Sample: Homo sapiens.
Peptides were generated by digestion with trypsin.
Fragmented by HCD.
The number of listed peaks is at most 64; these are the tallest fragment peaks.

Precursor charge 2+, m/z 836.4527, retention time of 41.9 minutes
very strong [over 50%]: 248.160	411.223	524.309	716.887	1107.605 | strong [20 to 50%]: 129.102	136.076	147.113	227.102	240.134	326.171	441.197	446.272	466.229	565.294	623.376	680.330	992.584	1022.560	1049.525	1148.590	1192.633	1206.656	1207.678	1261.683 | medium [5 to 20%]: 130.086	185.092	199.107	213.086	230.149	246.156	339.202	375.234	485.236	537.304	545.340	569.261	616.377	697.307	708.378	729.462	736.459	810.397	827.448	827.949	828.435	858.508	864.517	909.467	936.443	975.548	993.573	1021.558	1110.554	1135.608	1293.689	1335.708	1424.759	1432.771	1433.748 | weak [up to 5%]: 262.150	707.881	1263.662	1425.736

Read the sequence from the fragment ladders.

A precursor at m/z 836.4527 with charge 2+ means a neutral mass of 1670.891 Da.

Beginning at water plus a proton (19.018), read the y ions from the C-terminus:
y1 147.113: +128.095 = K
y2 248.160: +101.047 = T
y3 411.223: +163.063 = Y
y4 524.309: +113.086 = L/I
y5 623.376: +99.067 = V
y6 736.459: +113.083 = L/I
y7 864.517: +128.058 = Q
y8 992.584: +128.067 = Q
y9 1107.605: +115.021 = D
y11 1335.708: +228.103 = tentatively D + L/I, or E + V, or M + P, or N + N, order unknown
y12 1432.771: +97.063 = P
From the end of the y ladder to the whole peptide (MH+): 239.13 = an open gap

b ladder as read from the N-terminus, with a proton (1.007) as the base:
b? 240.134: +239.127 = an open gap
b? 466.229: +226.095 = tentatively E + P, order unknown
b? 565.294: +99.065 = V
b? 680.330: +115.036 = D
b? 936.443: +256.113 = maybe Q + Q
b? 1049.525: +113.082 = L/I
b? 1148.590: +99.065 = V
b? 1261.683: +113.093 = L/I
From the last b ion to the whole peptide (MH+ - H2O): 392.20 = an open gap

From b 466.229, y 1335.708 and the neutral mass: 129.03 = E

That gives <gap 239.127>PEVDQQLVLYTK; these steps do not settle the rest. Read L as L or I.

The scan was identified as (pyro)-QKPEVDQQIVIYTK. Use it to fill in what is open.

239.127 Da is (pyro)-QK, whose residues add up to 239.127.
Calculated mass 1670.888 Da; observed 1670.891 Da.

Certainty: very high, 99%
Identified fragments: y1-H2O at 129.10, y1-NH3 at 130.09, Y immonium at 136.08, y1 at 147.11, int PE-CO at 199.11, int PE at 227.10, y2-H2O at 230.15, b2 at 240.13, y2 at 248.16, int PEV at 326.17, y3 at 411.22, int PEVD at 441.20, b4 at 466.23, int DQQI at 485.24, y4 at 524.31, a5 at 537.30, b5 at 565.29, y5 at 623.38, b6 at 680.33, y12-H2O^2+ at 707.88, y12-NH3^2+ at 708.38, y12^2+ at 716.89, y6 at 736.46, p-H2O^2+ at 827.45, p-H2O^2+ 13C at 827.95, y7 at 864.52, b8 at 936.44, y8-NH3 at 975.55, y8 at 992.58, b9 at 1049.53, y9 at 1107.61, b10 at 1148.59, b11 at 1261.68, y11 at 1335.71, y12 at 1432.77